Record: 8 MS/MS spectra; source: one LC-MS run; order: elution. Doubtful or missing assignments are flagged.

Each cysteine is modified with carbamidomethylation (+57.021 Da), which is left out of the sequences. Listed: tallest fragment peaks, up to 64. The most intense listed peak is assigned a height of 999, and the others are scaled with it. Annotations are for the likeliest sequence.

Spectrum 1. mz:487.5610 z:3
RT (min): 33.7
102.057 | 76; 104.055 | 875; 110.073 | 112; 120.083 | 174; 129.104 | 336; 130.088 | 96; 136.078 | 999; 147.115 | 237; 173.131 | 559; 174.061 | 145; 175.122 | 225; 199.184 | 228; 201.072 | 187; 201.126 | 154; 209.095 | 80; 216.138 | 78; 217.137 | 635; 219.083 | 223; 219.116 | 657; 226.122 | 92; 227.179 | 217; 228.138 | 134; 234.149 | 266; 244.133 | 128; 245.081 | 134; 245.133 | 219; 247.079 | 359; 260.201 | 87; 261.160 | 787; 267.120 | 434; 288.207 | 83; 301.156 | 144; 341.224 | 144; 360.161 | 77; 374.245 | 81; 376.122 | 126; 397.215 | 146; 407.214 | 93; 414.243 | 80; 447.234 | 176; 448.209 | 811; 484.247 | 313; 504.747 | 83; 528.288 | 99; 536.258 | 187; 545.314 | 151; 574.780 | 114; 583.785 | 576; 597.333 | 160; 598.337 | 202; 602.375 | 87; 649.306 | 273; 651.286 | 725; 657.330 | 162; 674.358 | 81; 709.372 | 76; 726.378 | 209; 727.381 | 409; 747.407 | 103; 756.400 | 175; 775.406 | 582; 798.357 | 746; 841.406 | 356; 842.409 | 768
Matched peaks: y_1 +K (147.115); y_3 +D[Dehydrated]G (301.156); y_4 +I (414.243); y_5 +N (528.288); y_6 +E (657.330); y_7 +V (756.400); y_8(2+) +H (447.234); y_9(2+) +D (504.747); y_11(2+) +GT (583.785); y_12(2+) +M (649.306); y_1-H2O (129.104); y_1-NH3 (130.088); y_4-NH3 (397.215); y_11-H2O(2+) (574.780); a_2 (267.120); immonium E (102.057); immonium M (104.055); immonium H (110.073); immonium Y (136.078)
Ranked matches:
- YMGTDHVENID[Dehydrated]GK 85%
- other 15%
Elemental formula: C62H93N17O22S
Theoretical neutral mass: 1459.6402 Da
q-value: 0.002
Taxon: Brochothrix thermosphacta

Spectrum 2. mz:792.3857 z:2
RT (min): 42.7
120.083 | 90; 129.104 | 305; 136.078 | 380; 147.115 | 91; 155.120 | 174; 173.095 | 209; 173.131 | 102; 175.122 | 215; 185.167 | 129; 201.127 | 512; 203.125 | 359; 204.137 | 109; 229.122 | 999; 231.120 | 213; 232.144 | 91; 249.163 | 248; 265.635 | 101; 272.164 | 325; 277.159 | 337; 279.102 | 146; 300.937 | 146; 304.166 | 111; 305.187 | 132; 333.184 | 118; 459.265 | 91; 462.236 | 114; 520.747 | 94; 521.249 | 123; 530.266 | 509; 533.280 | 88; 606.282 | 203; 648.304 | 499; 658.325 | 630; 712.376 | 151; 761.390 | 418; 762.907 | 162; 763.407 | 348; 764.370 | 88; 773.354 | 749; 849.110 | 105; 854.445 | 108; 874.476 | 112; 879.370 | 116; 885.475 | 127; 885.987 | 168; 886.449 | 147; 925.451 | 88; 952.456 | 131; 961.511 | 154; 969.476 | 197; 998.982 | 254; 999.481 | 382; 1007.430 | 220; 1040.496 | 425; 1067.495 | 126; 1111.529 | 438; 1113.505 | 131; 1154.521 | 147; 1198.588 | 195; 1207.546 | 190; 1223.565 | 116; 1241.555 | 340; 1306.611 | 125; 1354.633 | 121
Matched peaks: y_1 +R (175.122); y_7 (879.370); y_8 +Q (1007.430); y_10 +TV (1207.546); y_11 +V (1306.611); b_2 +IY (277.159); b_4-H2O (459.265); a_2 (249.163); immonium Y (136.078)
Ranked matches:
- IYVTVQDEMNQSR selected as M+1 55%
- other 45%

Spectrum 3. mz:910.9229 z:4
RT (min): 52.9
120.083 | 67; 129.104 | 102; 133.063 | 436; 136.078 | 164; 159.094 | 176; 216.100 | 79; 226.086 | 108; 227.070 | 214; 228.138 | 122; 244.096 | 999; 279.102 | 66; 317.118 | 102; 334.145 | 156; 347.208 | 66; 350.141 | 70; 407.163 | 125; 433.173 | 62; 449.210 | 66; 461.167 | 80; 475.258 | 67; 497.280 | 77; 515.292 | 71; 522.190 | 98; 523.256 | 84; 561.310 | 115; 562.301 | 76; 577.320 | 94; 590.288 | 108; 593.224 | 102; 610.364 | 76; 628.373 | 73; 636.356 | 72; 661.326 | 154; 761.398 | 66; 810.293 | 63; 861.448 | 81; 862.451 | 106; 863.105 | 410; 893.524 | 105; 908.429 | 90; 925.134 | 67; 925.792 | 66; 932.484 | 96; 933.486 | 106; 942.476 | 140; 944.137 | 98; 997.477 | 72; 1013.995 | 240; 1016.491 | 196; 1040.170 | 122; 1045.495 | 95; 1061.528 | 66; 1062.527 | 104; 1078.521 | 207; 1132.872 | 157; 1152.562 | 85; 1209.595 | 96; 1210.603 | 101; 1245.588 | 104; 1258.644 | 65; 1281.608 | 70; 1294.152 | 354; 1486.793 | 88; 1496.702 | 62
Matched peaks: y_5 (577.320); y_8 +TDD (908.429); y_9 +H (1045.495); y_9(2+) (523.256); y_11 +AE (1245.588); y_18(2+) (1013.995); y_23(2+) (1294.152); y_23(3+) (863.105); y_24(3+) +W (925.134); y_25(3+) +G (944.137); y_26(3+) +C (997.477); y_27(3+) +G (1016.491); y_28(3+) +A (1040.170); y_29(3+) +D (1078.521); y_30(3+) +Y (1132.872); b_2 +DQ (244.096); b_3 +Y (407.163); b_4 +D (522.190); b_5 +A (593.224); b_7 +GC (810.293); b_2-H2O (226.086); b_2-NH3 (227.070); a_2 (216.100); int IN (228.138); int YD (279.102); int YDA (350.141); int GCGW (461.167); int PSFTK (561.310); immonium F (120.083); immonium Y (136.078); immonium W (159.094)
Ranked matches:
- DQYDAGCGWPSFTKPINQTEVAEHTDDTLGMR selected as M+1 90%
Elemental formula: C155H231N43O55S2
Theoretical neutral mass: 3638.6042 Da
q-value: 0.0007
Taxon: Brochothrix thermosphacta

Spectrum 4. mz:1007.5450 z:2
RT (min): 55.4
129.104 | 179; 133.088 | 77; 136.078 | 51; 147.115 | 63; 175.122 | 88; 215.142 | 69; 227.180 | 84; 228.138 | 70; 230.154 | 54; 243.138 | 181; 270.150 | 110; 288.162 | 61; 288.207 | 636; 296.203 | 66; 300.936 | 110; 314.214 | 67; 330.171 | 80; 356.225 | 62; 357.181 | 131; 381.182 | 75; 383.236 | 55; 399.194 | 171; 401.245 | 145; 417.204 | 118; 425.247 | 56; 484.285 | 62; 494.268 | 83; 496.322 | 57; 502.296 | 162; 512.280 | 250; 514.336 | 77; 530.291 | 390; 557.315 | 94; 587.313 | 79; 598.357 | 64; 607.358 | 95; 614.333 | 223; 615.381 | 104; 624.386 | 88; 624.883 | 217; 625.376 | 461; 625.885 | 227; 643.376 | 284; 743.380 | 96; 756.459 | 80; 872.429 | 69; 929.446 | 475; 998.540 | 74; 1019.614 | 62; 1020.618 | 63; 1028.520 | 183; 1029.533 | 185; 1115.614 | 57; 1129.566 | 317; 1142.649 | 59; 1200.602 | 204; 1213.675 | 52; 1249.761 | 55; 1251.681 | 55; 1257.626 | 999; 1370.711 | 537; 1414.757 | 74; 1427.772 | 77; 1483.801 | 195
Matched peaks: y_1 +R (175.122); y_2 +L (288.207); y_5 +PGD (557.315); y_6 +G (614.333); y_7 +E (743.380); y_8 +E (872.429); y_9 +G (929.446); y_10 +V (1028.520); y_11 +T (1129.566); y_12 +A (1200.602); y_13 +G (1257.626); y_14 +I (1370.711); y_15 +I (1483.801); b_2 +LE (243.138); b_3 +S (330.171); b_4 +S (417.204); b_5 +L (530.291); b_6 +I (643.376); b_7 +I (756.459); b_4-H2O (399.194); b_5-H2O (512.280); a_2 (215.142); a_5 (502.296); a_6 (615.381); int LI (227.180); int SSL-H2O (270.150); int SSL (288.162); int SLI-H2O (296.203); int SLI (314.214); int SSLI (401.245)
Ranked matches:
- LESSLIIGATVGEEGPGDLR selected as M+1 99%
Elemental formula: C86H145N23O32
Theoretical neutral mass: 2012.0426 Da
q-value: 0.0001

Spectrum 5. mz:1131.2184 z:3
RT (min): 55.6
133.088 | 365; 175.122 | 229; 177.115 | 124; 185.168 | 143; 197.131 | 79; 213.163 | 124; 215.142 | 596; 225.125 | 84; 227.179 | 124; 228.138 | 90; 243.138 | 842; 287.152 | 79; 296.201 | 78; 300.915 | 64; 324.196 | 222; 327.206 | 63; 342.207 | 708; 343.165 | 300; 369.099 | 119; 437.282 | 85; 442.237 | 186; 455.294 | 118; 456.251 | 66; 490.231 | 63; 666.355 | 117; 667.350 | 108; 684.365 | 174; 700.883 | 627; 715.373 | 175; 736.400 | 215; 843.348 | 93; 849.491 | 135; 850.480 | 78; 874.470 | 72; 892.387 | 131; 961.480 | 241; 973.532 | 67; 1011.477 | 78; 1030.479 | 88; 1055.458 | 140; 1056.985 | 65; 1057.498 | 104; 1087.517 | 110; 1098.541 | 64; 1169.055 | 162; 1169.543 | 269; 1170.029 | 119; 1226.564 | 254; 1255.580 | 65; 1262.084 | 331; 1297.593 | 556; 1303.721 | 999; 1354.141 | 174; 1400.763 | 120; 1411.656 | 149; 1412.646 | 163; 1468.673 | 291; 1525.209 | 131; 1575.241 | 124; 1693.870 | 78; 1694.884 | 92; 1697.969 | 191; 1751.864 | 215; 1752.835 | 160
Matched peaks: y_1 +R (175.122); y_4 +EAD (490.231); y_7 +SWE (892.387); y_8 +Y (1055.458); y_10 +TV (1255.580); y_16 (1751.864); y_20(2+) (1030.479); y_21(2+) +N (1087.517); y_22(2+) +Y (1169.055); y_23(2+) +D (1226.564); y_24(2+) +A (1262.084); y_25(2+) +A (1297.593); y_26(2+) +I (1354.141); y_27(2+) +D (1411.656); y_28(2+) +N (1468.673); y_29(2+) +I (1525.209); b_2 +EI (243.138); b_3 +V (342.207); b_4 +I (455.294); b_6 +ND (684.365); b_2-H2O (225.125); b_3-H2O (324.196); b_4-H2O (437.282); b_6-H2O (666.355); b_6-NH3 (667.350); b_8-H2O (850.480); a_2 (215.142); int IV-CO (185.168); int IV (213.163); int IN (228.138); int VIN (327.206); int IND (343.165); int VIND (442.237); int INDI (456.251)
Ranked matches:
- EIVINDIAADYNGGGHPLASGATVYSWEEADR selected as M+1 90%
Elemental formula: C148H220N40O52
Theoretical neutral mass: 3389.5800 Da
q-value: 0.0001

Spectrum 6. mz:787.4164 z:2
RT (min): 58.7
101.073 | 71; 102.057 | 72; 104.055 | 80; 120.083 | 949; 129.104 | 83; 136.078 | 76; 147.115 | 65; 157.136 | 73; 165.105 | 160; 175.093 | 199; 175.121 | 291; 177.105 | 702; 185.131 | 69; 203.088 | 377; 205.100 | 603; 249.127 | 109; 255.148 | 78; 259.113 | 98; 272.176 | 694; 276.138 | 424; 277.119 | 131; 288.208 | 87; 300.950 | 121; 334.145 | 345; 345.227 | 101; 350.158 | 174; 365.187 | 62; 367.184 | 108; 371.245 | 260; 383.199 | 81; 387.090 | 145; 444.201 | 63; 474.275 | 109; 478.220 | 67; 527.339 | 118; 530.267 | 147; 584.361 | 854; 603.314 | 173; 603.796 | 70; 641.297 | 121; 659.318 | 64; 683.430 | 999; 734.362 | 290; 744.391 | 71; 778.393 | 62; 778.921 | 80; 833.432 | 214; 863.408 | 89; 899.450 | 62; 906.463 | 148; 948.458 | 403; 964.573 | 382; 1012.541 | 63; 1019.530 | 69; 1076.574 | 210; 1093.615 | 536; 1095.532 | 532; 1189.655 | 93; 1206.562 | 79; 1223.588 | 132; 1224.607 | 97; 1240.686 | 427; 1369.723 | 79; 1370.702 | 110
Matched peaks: y_1 +R (175.121); y_2 +P (272.176); y_3 +V (371.245); y_5 +GV (527.339); y_6 +G (584.361); y_7 +V (683.430); y_10 +N[Ammonia-loss]AI (964.573); y_11 +E (1093.615); y_12 +F (1240.686); y_13 +E (1369.723); b_2 +GF (205.100); b_3 +E (334.145); y_2-NH3 (255.148); y_10-NH3(2+) (474.275); a_2 (177.105); int AI-CO (157.136); int AI (185.131); immonium E (102.057); immonium F (120.083)
Ranked matches:
- GFEFEN[Ammonia-loss]AIVGGVVPR 70%
- other 30%

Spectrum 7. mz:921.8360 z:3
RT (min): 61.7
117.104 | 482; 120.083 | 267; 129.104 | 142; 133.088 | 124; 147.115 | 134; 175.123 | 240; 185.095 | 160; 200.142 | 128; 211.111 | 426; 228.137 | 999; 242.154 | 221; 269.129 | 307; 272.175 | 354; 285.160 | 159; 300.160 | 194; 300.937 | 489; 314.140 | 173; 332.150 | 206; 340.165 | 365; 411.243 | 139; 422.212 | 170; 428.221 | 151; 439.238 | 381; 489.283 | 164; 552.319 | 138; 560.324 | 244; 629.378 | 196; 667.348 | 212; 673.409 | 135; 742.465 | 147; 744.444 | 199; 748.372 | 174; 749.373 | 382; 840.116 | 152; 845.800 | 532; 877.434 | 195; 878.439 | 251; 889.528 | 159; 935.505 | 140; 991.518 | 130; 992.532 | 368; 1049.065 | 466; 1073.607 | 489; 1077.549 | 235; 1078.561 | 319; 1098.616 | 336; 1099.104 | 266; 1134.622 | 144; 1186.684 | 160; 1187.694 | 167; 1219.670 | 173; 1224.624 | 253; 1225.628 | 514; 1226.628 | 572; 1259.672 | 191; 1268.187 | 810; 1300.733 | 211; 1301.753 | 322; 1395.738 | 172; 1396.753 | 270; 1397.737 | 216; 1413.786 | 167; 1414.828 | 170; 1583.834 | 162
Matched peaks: y_1 +R (175.123); y_6 (629.378); y_7 +L (742.465); y_8 +F (889.528); y_15 (1583.834); y_19(2+) (992.532); y_20(2+) +I (1049.065); y_21(2+) +V (1098.616); b_2 +VQ (228.137); b_7 (667.348); y_13-NH3 (1395.738); y_25-H2O(2+) (1259.672); b_2-NH3 (211.111); b_9-H2O (877.434); b_9-NH3 (878.439); a_2 (200.142); int IGN (285.160); int IDA (300.160); immonium F (120.083); y_13-NH3 M+1 (1396.753)
Ranked matches:
- VQPGN[Deamidated]AVIDATIGNGHDTLFLANLVGR 60%
- VQPGNAVIDATIGNGHDTLFLANLVGR selected as M+1 25%
Either deamidation, or the instrument picked a heavier isotope.

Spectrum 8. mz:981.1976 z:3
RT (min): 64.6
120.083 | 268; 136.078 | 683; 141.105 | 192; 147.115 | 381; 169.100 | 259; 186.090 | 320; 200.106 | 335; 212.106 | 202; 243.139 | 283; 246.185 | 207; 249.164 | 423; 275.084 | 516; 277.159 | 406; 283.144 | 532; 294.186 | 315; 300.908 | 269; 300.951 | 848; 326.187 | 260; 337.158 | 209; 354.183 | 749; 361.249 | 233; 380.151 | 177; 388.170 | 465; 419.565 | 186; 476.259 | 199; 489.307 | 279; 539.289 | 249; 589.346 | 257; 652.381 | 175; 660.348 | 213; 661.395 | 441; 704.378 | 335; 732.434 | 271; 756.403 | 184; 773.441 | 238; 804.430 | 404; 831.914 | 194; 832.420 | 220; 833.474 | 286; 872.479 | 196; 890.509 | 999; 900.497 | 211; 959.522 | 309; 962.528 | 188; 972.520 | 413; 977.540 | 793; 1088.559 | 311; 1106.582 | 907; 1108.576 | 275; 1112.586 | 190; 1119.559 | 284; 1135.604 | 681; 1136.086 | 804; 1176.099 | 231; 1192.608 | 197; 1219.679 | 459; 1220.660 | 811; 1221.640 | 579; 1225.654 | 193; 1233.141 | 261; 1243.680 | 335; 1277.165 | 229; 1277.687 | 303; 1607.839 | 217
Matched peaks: y_1 +K (147.115); y_3 +TI (361.249); y_4 +Q (489.307); y_6 +TA (661.395); y_7 +A (732.434); y_8 +T (833.474); y_9 +G (890.509); y_10 +S (977.540); y_11 +E (1106.582); y_12 +I (1219.679); b_6 (660.348); b_7 +L (773.441); b_9 +AQ (972.520); b_12 +GTL (1243.680); y_9-H2O (872.479); y_10-H2O (959.522); y_11-H2O (1088.559); b_7-NH3 (756.403); b_11-H2O (1112.586); b_12-H2O (1225.654); int YTD (380.151); immonium F (120.083); immonium Y (136.078)
Ranked matches:
- LNGVEFLAQGTLYTDVIESGTATAQTIK selected as M+1 90%
Elemental formula: C130H210N32O45
Theoretical neutral mass: 2939.5128 Da
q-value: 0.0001
Taxon: Brochothrix thermosphacta

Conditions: Recorded for this sample: material: bacterial cells; medium: meat simulation medium; time: exponential growth phase. The proteins underwent trypsin digestion. The spectra come from Q Exactive HF-X, and fragmentation was by HCD.